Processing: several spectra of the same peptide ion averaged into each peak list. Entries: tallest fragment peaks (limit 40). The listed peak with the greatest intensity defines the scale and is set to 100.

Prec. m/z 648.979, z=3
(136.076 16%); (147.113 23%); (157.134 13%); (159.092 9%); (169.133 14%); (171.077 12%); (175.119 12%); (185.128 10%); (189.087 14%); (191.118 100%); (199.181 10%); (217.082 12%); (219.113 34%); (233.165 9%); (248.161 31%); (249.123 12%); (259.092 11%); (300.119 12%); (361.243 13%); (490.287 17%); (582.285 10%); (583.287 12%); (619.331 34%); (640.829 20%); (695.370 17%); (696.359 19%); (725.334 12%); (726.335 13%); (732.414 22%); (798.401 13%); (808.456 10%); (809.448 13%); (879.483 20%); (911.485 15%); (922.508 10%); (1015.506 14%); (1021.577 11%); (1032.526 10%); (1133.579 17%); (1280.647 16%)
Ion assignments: 147.113 = y1, 248.161 = y2, 361.243 = y3, 490.287 = y4, 619.331 = y5, 732.414 = y6, 879.483 = y7, 1032.526 = y8, 1133.579 = y9, 1280.647 = y10, 640.829 = y10 2+, 219.113 = b2, 1015.506 = y8-NH3, 191.118 = a2, 171.077 = int. TS-H2O, 189.087 = int. TS, 217.082 = int. SE, 249.123 = int. FT, 259.092 = int. EE
Matches:
- AFTSEEFTH(+15.99)FLEELTK: confident
Elemental formula: C89H129N19O30; Matched intensity: 62%; Backbone bonds with an ion: 11 of 15; Species: Escherichia coli; Stretches of unproven order: A1-F2, T3-E6

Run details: Material from Escherichia coli was analysed. How were the ions fragmented? By HCD.